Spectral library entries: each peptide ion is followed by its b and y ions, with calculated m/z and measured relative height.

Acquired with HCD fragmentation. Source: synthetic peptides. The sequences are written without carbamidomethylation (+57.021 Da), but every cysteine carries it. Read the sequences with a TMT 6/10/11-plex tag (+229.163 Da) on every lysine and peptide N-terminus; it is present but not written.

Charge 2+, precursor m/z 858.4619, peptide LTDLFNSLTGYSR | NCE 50
-----
175.119, 330 y1
262.151, 60 y2
343.254, 280 b1
425.214, 30 y3
444.302, 100 b2
482.236, 90 y4
559.329, 1000 b3
583.283, 50 y5
672.413, 330 b4
696.367, 20 y6
783.400, 20 y7
819.481, 100 b5
897.442, 20 y8
933.524, 50 b6
1020.556, 10 b7
1157.595, 20 y10
-----

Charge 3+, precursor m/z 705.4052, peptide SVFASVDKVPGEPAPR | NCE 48
-----
175.119, 333 y1
272.172, 312 y2
317.202, 785 b1
343.209, 54 y3
416.271, 430 b2
440.262, 1000 y4
563.339, 280 b3
569.304, 11 y5
590.356, 32 y9++
626.326, 32 y6
634.376, 183 b4
646.884, 108 b8++
696.419, 32 b9++
721.408, 151 b5
723.378, 237 y7
773.456, 11 b11++
820.477, 32 b6
822.447, 43 y8
935.504, 151 b7
1179.705, 11 y9
-----

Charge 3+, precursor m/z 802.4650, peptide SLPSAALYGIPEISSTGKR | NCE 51
-----
175.119, 210 y1
317.202, 1000 b1
430.286, 820 b2
489.301, 20 y7++
527.339, 50 b3
589.398, 30 y3
602.348, 40 y9++
614.371, 360 b4
685.408, 660 b5
690.446, 20 y4
756.445, 670 b6
777.478, 30 y5
864.510, 40 y6
869.529, 130 b7
977.594, 40 y7
1032.593, 20 b8
1089.614, 30 b9
1106.637, 20 y8
1203.689, 60 y9
-----

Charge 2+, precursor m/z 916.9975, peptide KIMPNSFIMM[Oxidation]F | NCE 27
-----
166.086, 10 y1
313.122, 250 y2
444.162, 230 y3
521.828, 30 b5++
557.246, 40 y4
565.344, 100 b6++
587.428, 60 b1
638.878, 620 b7++
695.420, 1000 b8++
700.512, 70 b2
760.940, 770 b9++
831.553, 210 b3
834.458, 530 b10++
1002.442, 50 y8
1042.648, 40 b5
1129.680, 40 b6
1133.483, 10 y9
1276.749, 130 b7
1389.833, 180 b8
1520.873, 60 b9
-----

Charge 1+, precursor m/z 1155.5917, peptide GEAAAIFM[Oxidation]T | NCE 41
-----
287.192, 90 b1
416.234, 440 b2
487.271, 590 b3
558.308, 1000 b4
629.346, 740 b5
742.430, 150 b6
889.498, 20 b7
-----

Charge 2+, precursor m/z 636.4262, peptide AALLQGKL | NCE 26
-----
301.207, 520 b1
372.244, 520 b2
485.328, 650 b3
486.326, 90 y7++
489.360, 80 y2
546.381, 530 y3
570.879, 1000 b7++
598.413, 530 b4
674.440, 460 y4
726.471, 270 b5
783.493, 50 b6
787.524, 350 y5
900.608, 180 y6
971.645, 230 y7
-----

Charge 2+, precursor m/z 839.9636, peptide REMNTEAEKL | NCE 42
-----
386.271, 843 b1
489.360, 914 y2
515.314, 428 b2
646.354, 257 b3
689.440, 714 y4
760.397, 486 b4
774.416, 357 b9++
818.482, 343 y5
919.530, 271 y6
990.488, 743 b6
1164.613, 386 y8
1190.567, 1000 b8
-----

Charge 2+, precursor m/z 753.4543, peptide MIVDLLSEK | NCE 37
-----
361.211, 750 b1
376.276, 420 y1
474.295, 580 b2
505.318, 180 y2
573.363, 290 b3
592.350, 510 y3
688.390, 1000 b4
705.434, 320 y4
801.474, 430 b5
818.518, 490 y5
914.558, 280 b6
933.545, 350 y6
1001.590, 100 b7
1032.614, 360 y7
1130.633, 90 b8
1145.698, 240 y8
-----

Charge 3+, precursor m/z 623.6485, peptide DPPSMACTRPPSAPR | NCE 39
-----
175.119, 240 y1
264.150, 10 y5++
272.172, 60 y2
312.677, 90 y6++
343.209, 20 y3
345.197, 770 b1
390.727, 10 y7++
430.241, 10 y4
441.251, 40 y8++
442.250, 50 b2
521.267, 10 y9++
527.294, 60 y5
622.305, 20 y11++
626.335, 130 b4
665.821, 30 y12++
714.348, 120 y13++
757.375, 70 b5
762.874, 1000 y14++
763.868, 360 b12++
799.387, 60 b13++
828.412, 60 b6
988.443, 10 b7
-----

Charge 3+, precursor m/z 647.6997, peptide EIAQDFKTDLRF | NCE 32
-----
359.213, 40 b1
435.271, 490 y3
472.297, 30 b2
504.806, 30 y6++
543.334, 30 b3
578.340, 190 y7++
645.877, 50 b7++
671.393, 20 b4
696.400, 20 b8++
735.401, 30 y10++
753.914, 1000 b9++
786.419, 180 b5
791.943, 40 y11++
810.456, 40 b10++
-----

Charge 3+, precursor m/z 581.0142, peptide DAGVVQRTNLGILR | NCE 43
-----
175.119, 1000 y1
288.203, 100 y2
345.197, 280 b1
401.287, 30 y3
416.234, 110 b2
458.309, 170 y4
471.796, 20 y8++
473.256, 580 b3
478.280, 60 b7++
528.804, 20 b8++
535.825, 20 y9++
572.324, 610 b4
585.359, 20 y10++
585.825, 190 b9++
634.893, 10 y11++
642.367, 60 b10++
663.404, 30 y12++
670.878, 380 b11++
671.393, 430 b5
685.436, 90 y6
698.923, 210 y13++
727.420, 60 b12++
783.962, 20 b13++
786.483, 140 y7
799.451, 50 b6
-----

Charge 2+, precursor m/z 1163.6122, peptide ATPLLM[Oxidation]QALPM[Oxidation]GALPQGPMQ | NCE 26
-----
147.076, 30 y1
278.117, 20 y2
375.170, 100 y3
402.255, 30 b2
432.191, 210 y4
560.250, 10 y5
657.302, 1000 y6
725.476, 30 b5
770.387, 120 y7
872.511, 20 b6
898.445, 20 y9
1000.570, 30 b7
1071.607, 120 b8
1142.533, 230 y11
1184.691, 500 b9
1255.617, 10 y12
1428.779, 20 b11
1556.838, 60 b13
1669.922, 230 b14
1895.033, 20 b16
-----